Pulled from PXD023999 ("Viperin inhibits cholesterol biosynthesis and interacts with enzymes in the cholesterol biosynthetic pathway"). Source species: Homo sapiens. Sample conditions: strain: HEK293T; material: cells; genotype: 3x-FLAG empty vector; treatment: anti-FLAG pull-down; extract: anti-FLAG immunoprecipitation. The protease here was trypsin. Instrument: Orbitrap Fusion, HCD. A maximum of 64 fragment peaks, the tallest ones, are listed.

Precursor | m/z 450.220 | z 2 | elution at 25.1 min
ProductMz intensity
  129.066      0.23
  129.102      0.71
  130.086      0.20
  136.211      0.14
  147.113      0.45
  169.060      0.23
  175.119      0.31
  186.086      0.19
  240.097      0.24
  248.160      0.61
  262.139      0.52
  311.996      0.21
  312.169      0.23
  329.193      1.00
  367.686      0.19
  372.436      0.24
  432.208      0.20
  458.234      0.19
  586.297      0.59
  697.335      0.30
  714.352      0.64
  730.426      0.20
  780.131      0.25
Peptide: GQQQEPGR [confident]
Modified residues: none | Bond coverage: 5 of 7 | From protein: Bromodomain adjacent to zinc finger domain protein 1A (BAZ1A, Q9NRL2) | Taxon: Homo sapiens | Order not shown by the fragments: G1-Q2, P6-G7
Fragment ions:
  169.060 b2-NH3
  175.119 y1
  186.086 b2
  312.169 y3-NH3
  329.193 y3
  458.234 y4
  586.297 y5
  714.352 y6